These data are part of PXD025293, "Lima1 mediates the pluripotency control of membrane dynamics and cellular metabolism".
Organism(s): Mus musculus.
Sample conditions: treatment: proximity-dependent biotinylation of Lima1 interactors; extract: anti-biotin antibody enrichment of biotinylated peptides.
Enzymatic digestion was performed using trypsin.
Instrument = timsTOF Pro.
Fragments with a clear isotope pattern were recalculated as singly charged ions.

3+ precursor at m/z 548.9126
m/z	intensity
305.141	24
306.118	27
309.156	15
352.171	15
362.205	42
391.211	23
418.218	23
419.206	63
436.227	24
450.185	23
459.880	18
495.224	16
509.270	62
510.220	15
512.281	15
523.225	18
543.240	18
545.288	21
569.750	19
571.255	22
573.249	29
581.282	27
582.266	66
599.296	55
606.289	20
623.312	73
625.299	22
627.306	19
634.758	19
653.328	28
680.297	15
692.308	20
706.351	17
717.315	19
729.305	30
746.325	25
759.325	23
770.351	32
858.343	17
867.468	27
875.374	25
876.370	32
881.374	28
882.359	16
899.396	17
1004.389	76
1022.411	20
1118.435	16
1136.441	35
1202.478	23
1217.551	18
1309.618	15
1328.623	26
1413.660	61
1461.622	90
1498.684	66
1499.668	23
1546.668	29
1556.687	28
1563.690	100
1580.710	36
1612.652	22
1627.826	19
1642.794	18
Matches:
- QGHIYM[+15.9949]EM[+15.9949]NFTNK	99%
Chemical formula: C70H105N19O23S2
Precursor error: +5.3 ppm
Intensity explained: 46%
Cleavages seen: 7 of 12
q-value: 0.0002
Precursor neutral mass: 1643.716 Da
Order not fixed by the main ion series: Q1-I4, T11-K13
Fragment matches:
y3 362.21
y4 509.27
y5 623.31
y6 770.35
y7 899.40
b4 436.23
b5 599.30
b6 746.33
b7 875.37
b8 1022.41
b9 1136.44
y5-NH3 606.29
y6-CH4SO 706.35
y7-H2O 881.37
y7-NH3 882.36
b3-H2O 305.14
b3-NH3 306.12
b4-H2O 418.22
b4-NH3 419.21
b5-H2O 581.28
b5-NH3 582.27
b6-NH3 729.31
b7-NH3 858.34
b8-H2O 1004.39
b9-H2O 1118.44
p-NH3^3 543.24